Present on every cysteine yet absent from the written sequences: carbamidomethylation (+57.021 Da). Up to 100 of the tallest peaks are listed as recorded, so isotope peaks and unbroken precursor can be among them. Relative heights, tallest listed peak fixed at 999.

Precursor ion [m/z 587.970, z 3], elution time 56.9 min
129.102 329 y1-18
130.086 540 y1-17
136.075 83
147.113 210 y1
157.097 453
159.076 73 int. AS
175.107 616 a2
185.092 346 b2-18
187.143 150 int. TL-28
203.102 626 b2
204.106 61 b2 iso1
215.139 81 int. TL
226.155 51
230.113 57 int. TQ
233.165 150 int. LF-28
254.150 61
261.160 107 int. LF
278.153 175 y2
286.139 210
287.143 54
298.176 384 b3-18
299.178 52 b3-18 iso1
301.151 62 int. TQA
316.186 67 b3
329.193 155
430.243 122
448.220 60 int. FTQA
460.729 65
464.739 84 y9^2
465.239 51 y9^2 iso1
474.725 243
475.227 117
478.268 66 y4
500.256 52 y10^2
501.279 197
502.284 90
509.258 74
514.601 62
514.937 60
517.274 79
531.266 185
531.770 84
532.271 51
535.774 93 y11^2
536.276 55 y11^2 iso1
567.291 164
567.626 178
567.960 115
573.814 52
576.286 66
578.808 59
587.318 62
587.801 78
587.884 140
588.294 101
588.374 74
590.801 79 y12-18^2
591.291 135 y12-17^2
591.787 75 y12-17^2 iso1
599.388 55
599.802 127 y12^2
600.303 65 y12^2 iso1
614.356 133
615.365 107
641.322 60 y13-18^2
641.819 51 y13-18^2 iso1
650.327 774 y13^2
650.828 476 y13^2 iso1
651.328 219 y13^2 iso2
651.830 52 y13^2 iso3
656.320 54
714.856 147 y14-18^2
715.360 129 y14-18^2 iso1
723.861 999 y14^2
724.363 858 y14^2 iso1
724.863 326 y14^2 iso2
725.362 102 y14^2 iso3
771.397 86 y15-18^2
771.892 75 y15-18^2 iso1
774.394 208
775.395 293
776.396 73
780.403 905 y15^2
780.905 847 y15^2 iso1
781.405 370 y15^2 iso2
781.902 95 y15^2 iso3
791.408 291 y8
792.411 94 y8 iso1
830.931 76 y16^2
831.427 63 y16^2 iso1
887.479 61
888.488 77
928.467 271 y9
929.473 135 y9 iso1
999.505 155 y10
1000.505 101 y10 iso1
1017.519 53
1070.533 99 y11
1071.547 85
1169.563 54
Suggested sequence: TTLFTQAAHGGQASLMK
Probability: 99%
Not ruled out: none found
Modified residues: none | Molecular formula: C76H124N22O24S | Theoretical neutral mass: 1760.8880 Da | Backbone bonds with an ion: 12 of 16 | Precursor neutral mass: 1760.888 Da | Order not shown by the fragments: G10-A13, S14-L15

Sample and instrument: Sample origin: Homo sapiens. Sample conditions: strain: U2OS; treatment: hydroxyurea; time: 2 h; extract: His10-SUMO-2 conjugate purification (denaturing). Protease used: trypsin. Fragmentation type: HCD.